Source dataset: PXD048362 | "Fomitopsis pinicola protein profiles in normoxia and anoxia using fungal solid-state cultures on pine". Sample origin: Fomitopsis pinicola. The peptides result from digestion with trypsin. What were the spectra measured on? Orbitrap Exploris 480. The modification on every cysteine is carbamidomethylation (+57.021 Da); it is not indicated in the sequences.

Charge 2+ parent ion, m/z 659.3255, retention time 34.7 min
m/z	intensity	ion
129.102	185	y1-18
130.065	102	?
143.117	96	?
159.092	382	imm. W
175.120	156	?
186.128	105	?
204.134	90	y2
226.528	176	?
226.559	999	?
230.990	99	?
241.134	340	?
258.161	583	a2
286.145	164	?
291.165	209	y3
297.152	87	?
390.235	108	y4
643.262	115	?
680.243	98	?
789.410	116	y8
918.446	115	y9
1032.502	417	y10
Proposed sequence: WVNEAQEAVSGK
Conf.: 99%
Calculated monoisotopic mass: 1316.6361 Da
Explained intensity: 47%
Bond coverage: 6 of 11
Measured neutral mass: 1316.636 Da